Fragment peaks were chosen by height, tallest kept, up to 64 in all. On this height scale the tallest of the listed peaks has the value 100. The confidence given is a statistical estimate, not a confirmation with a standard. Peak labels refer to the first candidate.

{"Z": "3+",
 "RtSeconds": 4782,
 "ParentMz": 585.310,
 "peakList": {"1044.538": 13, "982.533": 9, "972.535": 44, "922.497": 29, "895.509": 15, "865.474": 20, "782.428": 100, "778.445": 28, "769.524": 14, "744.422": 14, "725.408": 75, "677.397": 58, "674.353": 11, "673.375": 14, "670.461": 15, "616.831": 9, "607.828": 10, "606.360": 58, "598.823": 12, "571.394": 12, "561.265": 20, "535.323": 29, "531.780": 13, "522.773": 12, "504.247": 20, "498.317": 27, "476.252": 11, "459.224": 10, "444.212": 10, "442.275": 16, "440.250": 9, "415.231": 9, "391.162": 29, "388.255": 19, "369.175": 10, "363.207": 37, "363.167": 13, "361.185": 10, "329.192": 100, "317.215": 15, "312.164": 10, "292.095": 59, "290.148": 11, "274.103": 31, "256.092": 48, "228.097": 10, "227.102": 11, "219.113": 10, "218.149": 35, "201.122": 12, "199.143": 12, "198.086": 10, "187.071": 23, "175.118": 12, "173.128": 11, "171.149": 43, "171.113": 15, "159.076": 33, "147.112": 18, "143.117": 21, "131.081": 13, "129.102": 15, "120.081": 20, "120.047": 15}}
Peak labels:
* 147.11 = y1
* 218.15 = y2
* 317.22 = y3
* 388.26 = y4
* 535.32 = y5
* 606.36 = y6
* 677.40 = y7
* 778.45 = y8
* 865.47 = y9
* 922.50 = y10
* 292.10 = b3
* 391.16 = b4
* 504.25 = b5
* 561.27 = b6
* 674.35 = b7
* 129.10 = y1-H2O
* 201.12 = y2-NH3
* 531.78 = y12-H2O^2
* 616.83 = y14-H2O^2
* 673.38 = y15-H2O^2
* 228.10 = b3-CH4SO
* 440.25 = b5-CH4SO
* 363.17 = a4
* 476.25 = a5
* 290.15 = int AAF
* 361.19 = int AAFA
* 120.08 = immonium F
Likeliest peptide: SGM(ox)VLGLGTGSTAAFAVAK
Confidence: 99%
PTMs: oxidation on M3
Explained intensity: 40%
Bonds covered: 15 of 18
Observed mass: 1752.908 Da
Order not fixed by the main ion series: S1-M3, G8-T9

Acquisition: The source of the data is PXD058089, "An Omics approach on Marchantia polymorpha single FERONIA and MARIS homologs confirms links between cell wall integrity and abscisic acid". Derived from Marchantia polymorpha. The peptides result from digestion with trypsin. Fragmentation: HCD; instrument: Q Exactive Plus.